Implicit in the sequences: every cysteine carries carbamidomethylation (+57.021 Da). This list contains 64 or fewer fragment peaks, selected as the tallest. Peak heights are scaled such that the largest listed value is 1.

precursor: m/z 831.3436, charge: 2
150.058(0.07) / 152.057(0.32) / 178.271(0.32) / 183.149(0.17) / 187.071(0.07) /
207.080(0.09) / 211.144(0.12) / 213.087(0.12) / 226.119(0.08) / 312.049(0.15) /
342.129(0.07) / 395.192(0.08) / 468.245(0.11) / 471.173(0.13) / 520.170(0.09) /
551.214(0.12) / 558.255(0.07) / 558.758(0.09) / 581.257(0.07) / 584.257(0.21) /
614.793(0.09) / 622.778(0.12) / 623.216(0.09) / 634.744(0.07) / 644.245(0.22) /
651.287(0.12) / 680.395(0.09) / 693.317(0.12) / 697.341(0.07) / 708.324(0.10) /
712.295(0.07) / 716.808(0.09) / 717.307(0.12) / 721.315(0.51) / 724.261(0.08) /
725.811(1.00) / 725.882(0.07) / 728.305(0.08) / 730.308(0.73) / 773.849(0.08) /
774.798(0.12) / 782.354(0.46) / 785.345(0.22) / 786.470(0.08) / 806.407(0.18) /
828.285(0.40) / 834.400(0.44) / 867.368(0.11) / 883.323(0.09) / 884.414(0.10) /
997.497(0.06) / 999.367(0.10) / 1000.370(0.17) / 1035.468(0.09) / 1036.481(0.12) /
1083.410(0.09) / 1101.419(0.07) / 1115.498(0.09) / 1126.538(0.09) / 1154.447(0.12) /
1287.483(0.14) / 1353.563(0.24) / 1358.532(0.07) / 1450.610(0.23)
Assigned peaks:
mz,ion
150.058,y1
207.080,y2
828.285,y7
774.798,y13^2
211.144,b2
584.257,b5
697.341,b6
834.400,b7
728.305,b12^2
520.170,y5-98
730.308,y7-98
867.368,y8-98
1353.563,y12-98
1450.610,y13-98
725.811,y13-98^2
614.793,b11-98^2
183.149,a2
806.407,a7
782.354,prec-98^2
187.071,int. EG
213.087,int. PD
342.129,int. PDE
471.173,int. PDEE
721.315,int. PDEELH
Top hit: IPDEELHPLS(+79.97)DEGM - 0.99
Chemical formula: C67H105N16O29PS | Calculated monoisotopic mass: 1660.6692 Da | Intensity explained: 56% | Backbone bonds with an ion: 7 of 13 | Precursor neutral mass: 1660.673 Da

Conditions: Species listed for the study: Saccharomyces cerevisiae and Homo sapiens. Recorded for this sample: extract: phosphopeptides (Fe(III)-IMAC enrichment). These spectra were measured on Orbitrap Fusion Lumos.